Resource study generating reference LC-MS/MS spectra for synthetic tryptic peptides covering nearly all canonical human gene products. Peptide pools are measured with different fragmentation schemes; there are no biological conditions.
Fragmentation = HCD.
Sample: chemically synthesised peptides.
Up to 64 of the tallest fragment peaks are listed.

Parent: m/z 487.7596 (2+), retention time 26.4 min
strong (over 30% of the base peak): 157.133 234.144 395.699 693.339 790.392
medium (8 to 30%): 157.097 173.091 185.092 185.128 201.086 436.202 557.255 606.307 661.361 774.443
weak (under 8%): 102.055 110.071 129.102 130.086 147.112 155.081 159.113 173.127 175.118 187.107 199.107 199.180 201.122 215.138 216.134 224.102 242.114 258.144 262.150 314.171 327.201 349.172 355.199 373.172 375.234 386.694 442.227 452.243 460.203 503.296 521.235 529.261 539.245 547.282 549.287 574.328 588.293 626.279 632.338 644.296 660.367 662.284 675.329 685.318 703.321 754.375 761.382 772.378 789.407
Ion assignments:
129.102 → y_1-H2O
130.086 → y_1-NH3
147.112 → y_1
157.097 → internal PS-CO
157.133 → a_2
173.127 → internal LS-CO
185.092 → internal PS
185.128 → b_2
201.122 → internal LS
216.134 → y_2-H2O
224.102 → internal PSG-H2O
234.144 → y_2
242.114 → internal PSG
258.144 → internal SGL
349.172 → y_3
355.199 → internal LPSG
373.172 → internal GLSD
386.694 → y_8-H2O^2
395.699 → y_8^2
436.202 → y_4
442.227 → internal PSGLS
452.243 → y_9^2
549.287 → y_5
557.255 → internal PSGLSD
588.293 → y_6-H2O
606.307 → y_6
675.329 → y_7-H2O
693.339 → y_7
772.378 → y_8-H2O
790.392 → y_8
Best candidate: ALPSGLSDSK [almost certain]
Calculated monoisotopic mass: 973.5080 Da
Cleavages seen: 9 of 9
Observed mass: 973.505 Da
Order not fixed by the main ion series: none